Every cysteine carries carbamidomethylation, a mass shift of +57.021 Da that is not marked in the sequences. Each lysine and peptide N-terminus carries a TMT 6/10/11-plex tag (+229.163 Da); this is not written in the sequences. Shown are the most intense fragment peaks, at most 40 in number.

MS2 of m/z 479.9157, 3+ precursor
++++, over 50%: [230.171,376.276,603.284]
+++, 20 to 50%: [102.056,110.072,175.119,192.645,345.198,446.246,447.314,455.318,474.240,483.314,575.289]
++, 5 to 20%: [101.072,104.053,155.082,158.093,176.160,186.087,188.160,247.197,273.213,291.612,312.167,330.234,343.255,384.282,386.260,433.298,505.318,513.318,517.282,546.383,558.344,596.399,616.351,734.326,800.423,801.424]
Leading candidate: DEEMEQAK [99%]
Theoretical neutral mass: 1436.7223 Da; Mass error: +2.1 ppm; Intensity explained: 53%; Bonds covered: 6 of 7; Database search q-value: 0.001
Peak identities:
imm(Q): 101.072
imm(E): 102.056
imm(M): 104.053
tag ion: 230.171
b_1: 345.198
y_1: 376.276
a_2: 446.246
y_2: 447.314
b_2: 474.240
y_3-NH3: 558.344
a_3: 575.289
b_3: 603.284
b_4: 734.326

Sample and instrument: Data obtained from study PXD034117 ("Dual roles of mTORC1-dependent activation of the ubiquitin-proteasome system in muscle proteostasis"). The biological material was derived from Mus musculus. Experimental condition: material: skeletal muscle. Peptides were produced with trypsin as the protease. Tandem mass spectra were obtained on Q Exactive HF.